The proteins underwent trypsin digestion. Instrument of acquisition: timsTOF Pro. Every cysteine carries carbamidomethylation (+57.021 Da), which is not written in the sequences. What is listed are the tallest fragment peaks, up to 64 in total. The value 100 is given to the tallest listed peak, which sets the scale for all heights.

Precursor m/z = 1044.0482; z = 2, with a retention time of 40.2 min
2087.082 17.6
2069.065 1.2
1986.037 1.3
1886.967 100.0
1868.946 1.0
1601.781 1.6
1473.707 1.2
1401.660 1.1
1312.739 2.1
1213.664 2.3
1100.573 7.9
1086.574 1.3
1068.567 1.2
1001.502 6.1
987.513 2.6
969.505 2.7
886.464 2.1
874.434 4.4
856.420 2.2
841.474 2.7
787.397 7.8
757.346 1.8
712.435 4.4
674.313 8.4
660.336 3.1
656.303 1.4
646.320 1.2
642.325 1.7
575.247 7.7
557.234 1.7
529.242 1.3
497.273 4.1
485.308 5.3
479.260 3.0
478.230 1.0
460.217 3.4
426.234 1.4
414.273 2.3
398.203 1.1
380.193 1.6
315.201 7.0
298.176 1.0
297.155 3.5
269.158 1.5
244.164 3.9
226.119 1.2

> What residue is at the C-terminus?
It is lysine (K).

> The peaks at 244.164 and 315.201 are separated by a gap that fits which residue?
The difference is 71.037, which corresponds to alanine (A), residue mass 71.037.

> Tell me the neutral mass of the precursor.
2086.082 Da, i.e. (m/z − 1.00728) × 2.

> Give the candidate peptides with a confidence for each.
TVPAGAYDVIVCEGAVAVAPK (confident)

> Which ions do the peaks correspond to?
226.12 is int(PAG), 244.16 is y2, 297.16 is int(PAGA), 298.18 is b3, 315.20 is y3, 414.27 is y4, 426.23 is b5, 460.22 is int(PAGAY), 479.26 is b6-H2O, 485.31 is y5, 497.27 is b6, 575.25 is int(PAGAYD), 642.33 is b7-H2O, 660.34 is b7, 712.44 is y8, 757.35 is b8-H2O, 787.40 is y15-NH3(2+), 841.47 is y9, 856.42 is b9-H2O, 874.43 is b9, 886.46 is y18-H2O(2+), 969.51 is b10-H2O, 987.51 is b10, 1001.50 is y10, 1068.57 is b11-H2O, 1086.57 is b11, 1100.57 is y11, 1213.66 is y12, 1312.74 is y13, 1868.95 is y19-H2O, 1886.97 is y19, 1986.04 is y20, 2087.08 is p

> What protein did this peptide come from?
Protein-L-isoaspartate O-methyltransferase (CCNA_01378, A0A0H3C774), residues 112 to 132.

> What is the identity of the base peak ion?
The ion y19 accounts for m/z 1886.967: the last 19 residues (PAGAYDVIVCEGAVAVAPK), charge 1+.